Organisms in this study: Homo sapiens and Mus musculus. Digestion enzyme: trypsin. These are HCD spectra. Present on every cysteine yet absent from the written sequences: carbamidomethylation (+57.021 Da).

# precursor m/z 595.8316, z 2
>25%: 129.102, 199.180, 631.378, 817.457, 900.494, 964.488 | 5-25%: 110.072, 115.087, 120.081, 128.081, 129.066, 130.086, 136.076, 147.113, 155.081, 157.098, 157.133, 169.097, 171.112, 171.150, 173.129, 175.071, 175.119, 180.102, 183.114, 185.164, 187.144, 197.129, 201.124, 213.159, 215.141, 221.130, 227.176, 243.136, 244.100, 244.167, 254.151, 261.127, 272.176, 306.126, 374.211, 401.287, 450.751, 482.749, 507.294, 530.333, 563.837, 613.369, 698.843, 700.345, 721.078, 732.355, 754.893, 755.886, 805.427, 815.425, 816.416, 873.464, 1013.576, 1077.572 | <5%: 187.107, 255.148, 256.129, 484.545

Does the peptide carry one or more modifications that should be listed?
Yes, the peptide carries oxidation on M3.

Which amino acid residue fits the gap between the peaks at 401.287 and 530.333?
Delta = 129.046; match: glutamate (E) (residue mass 129.043).

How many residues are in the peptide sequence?
Its length is 9 residues.

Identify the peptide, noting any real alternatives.
ILM[Oxidation]WTELIR [99%]

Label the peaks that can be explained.
175.119: y1
199.180: a2
215.141: int(EL-CO)
227.176: b2
243.136: int(EL)
261.127: int(LM[Oxidation])
374.211: b3
401.287: y3
450.751: y7-CH4SO 2+
482.749: y7 2+
530.333: y4
563.837: p-CH4SO 2+
613.369: y5-H2O
631.378: y5
817.457: y6
900.494: y7-CH4SO
964.488: y7
1013.576: y8-CH4SO
1077.572: y8

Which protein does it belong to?
NADH dehydrogenase [ubiquinone] iron-sulfur protein 8, mitochondrial (Ndufs8, Q8K3J1, Mus musculus), residues 60 to 68.